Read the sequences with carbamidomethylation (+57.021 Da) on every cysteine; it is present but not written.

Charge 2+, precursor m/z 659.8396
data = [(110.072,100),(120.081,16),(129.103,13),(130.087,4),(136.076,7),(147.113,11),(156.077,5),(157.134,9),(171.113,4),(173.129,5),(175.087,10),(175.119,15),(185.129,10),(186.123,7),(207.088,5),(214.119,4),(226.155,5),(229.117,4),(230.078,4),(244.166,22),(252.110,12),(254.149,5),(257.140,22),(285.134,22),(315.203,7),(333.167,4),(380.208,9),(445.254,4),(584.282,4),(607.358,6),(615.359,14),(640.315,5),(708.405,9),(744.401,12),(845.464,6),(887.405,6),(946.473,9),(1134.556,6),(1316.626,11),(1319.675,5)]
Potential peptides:
1. LASTW(+15.99)EGIQAAR, good, 90%
Molecular formula: C57H91N17O19
Calculated monoisotopic mass: 1317.6677 Da
Mass error: -2.3 ppm
Explained intensity: 24%
Bond coverage: 6 of 11
Residues whose order the peaks leave open: L1-A2, S3-T4, G7-I8, Q9-A11
Peak assignments: {"a2": 157.13, "y1": 175.12, "b2": 185.13, "a3": 244.17, "b3-H2O": 254.15, "y4": 445.25, "y6": 615.36, "y7": 744.40, "y8": 946.47, "y10": 1134.56}

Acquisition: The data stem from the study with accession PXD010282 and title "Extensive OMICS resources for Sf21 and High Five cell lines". Organisms in this study: Spodoptera frugiperda and Trichoplusia ni. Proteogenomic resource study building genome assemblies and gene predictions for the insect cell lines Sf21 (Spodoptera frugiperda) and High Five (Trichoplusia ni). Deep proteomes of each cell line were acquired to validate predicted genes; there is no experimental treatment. Recorded for this sample: strain: Sf21; material: cells; extract: tryptic peptides, high pH reversed-phase prefractionated; method: MaxQuant Andromeda peak list, HCD FTMS. Proteins were subjected to digestion with trypsin. Multiply charged fragments may be listed at their singly charged m/z, since the data were charge-deconvoluted.